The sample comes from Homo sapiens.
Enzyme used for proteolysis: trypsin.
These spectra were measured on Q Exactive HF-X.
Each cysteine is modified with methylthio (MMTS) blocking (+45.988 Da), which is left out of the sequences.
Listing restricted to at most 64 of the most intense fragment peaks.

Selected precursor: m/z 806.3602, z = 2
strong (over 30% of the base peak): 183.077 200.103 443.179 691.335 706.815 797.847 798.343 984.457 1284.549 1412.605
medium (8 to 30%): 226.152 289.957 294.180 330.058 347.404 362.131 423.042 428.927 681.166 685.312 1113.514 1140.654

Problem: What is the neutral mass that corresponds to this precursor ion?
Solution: The calculation (m/z − 1.00728) × 2 returns 1610.706 Da.

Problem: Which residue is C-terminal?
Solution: It is lysine (K).

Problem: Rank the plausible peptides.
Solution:
* AQQGNEALDEICFK (0.99)

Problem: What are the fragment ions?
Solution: [(183.08, "b2-NH3"), (200.10, "b2"), (294.18, "y2"), (443.18, "y3"), (685.31, "y5"), (706.82, "y12^2"), (797.85, "prec-NH3^2"), (798.34, "prec-NH3^2 13C"), (984.46, "y8"), (1113.51, "y9"), (1284.55, "y11"), (1412.61, "y12")]

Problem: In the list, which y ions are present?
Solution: y2, y3, y5, y8, y9, y11 and y12.

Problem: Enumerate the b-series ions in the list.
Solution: b2.

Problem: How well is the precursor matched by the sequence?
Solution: The mass error is -0.6 ppm, as the calculated m/z is 806.3607.